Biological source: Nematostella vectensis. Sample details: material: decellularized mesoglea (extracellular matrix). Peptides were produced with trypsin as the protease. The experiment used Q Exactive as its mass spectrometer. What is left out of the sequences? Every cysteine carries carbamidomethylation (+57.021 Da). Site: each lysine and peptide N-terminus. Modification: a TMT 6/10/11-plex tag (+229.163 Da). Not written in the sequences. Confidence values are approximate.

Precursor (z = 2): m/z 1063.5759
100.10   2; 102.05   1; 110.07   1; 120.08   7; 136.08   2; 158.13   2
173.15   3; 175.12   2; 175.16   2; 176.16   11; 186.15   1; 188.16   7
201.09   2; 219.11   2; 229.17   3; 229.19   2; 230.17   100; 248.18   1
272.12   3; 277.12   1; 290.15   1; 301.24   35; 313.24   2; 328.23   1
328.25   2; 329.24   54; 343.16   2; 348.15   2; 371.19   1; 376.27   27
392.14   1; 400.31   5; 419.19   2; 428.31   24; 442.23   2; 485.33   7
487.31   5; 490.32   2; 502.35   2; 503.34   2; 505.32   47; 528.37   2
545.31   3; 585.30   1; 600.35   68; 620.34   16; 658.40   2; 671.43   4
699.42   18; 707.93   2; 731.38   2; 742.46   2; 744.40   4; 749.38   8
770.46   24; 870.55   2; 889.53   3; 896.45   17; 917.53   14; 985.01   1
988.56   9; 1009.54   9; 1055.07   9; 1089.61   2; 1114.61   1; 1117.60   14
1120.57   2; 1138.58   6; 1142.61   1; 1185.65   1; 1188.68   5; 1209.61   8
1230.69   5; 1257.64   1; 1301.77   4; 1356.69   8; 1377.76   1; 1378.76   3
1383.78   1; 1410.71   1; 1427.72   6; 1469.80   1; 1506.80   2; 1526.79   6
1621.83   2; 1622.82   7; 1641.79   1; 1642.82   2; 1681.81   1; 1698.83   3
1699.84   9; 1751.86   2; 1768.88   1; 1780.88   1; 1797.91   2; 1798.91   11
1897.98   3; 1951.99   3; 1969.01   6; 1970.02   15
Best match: VVGDVAFAEIFEDEK, 99%
Formula: C92[13C]8H154N18[15N]2O30
Precursor error: +1.1 ppm
Intensity explained: 79%
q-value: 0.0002
Source protein: RRM domain-containing protein (NEMVEDRAFT_v1g240452, A7RSW7)
Residues: 116-130
Neutral mass: 2125.137 Da
Fragment assignments:
  376.27 y1
  505.32 y2
  620.34 y3
  749.38 y4
  896.45 y5
  1009.54 y6
  1138.58 y7
  1209.61 y8
  1356.69 y9
  1427.72 y10
  1526.79 y11
  1698.83 y13
  1797.91 y14
  329.24 b1
  428.31 b2
  485.33 b3
  600.35 b4
  699.42 b5
  770.46 b6
  917.53 b7
  988.56 b8
  1117.60 b9
  1230.69 b10
  1377.76 b11
  1506.80 b12
  1621.83 b13
  487.31 y2-H2O
  731.38 y4-H2O
  1120.57 y7-H2O
  1681.81 y13-NH3
  1780.88 y14-NH3
  301.24 a1
  400.31 a2
  671.43 a5
  742.46 a6
  889.53 a7
  1089.61 a9
  201.09 internal AE
  219.11 internal AF
  272.12 internal VGD
  277.12 internal FE
  290.15 internal AFA
  343.16 internal GDVA
  348.15 internal FAE
  371.19 internal VGDV
  392.14 internal FED
  419.19 internal AFAE
  102.05 imm. E
  120.08 imm. F
  230.17 tag ion